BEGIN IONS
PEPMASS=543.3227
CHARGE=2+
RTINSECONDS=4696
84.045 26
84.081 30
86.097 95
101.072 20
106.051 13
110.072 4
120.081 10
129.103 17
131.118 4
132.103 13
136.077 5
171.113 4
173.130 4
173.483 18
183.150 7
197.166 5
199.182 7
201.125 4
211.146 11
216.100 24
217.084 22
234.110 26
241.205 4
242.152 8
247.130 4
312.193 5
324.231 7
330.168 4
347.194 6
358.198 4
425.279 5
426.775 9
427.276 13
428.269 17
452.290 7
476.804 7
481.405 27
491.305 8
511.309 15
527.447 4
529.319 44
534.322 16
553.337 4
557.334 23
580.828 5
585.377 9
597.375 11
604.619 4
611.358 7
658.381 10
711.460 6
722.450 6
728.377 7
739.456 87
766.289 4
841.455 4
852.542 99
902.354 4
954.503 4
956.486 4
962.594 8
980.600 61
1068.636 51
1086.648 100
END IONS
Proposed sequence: KLWTPLLQS, probability 99%
Precursor mass error: +2.5 ppm
Explained intensity: 65%
Bond coverage: 5 of 8
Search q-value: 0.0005
Species: Homo sapiens
Precursor neutral mass: 1084.631 Da
Order not fixed by the main ion series: K1-W3, P5-L6
Peak identities: 84.045 (immonium Q-NH3) | 84.081 (immonium K-NH3) | 86.097 (immonium L/I) | 101.072 (immonium Q) | 106.051 (y(1)) | 183.150 (PL-CO internal) | 211.146 (PL internal) | 216.100 (y(2)-H2O) | 217.084 (y(2)-NH3) | 234.110 (y(2)) | 242.152 (LQ internal) | 312.193 (TPL internal) | 324.231 (PLL internal) | 330.168 (y(3)-NH3) | 347.194 (y(3)) | 425.279 (TPLL internal) | 426.775 (b(7)^2) | 428.269 (b(3)) | 452.290 (PLLQ internal) | 511.309 (b(4)-H2O) | 529.319 (b(4)) | 534.322 (p-H2O^2) | 557.334 (y(5)) | 658.381 (y(6)) | 711.460 (a(6)) | 739.456 (b(6)) | 852.542 (b(7)) | 962.594 (b(8)-H2O) | 980.600 (b(8))

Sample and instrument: Sample organism: Homo sapiens. Recorded for this sample: run type: fraction series; strain: SK-N-MC expressing HLA-A*02:01; material: cells; health: Ewing sarcoma; treatment: untreated; extract: HLA class I peptides (bb7.2 immunoprecipitation); fraction: 8. The workflow contained no protease digestion step. Analysis was carried out on Orbitrap Fusion.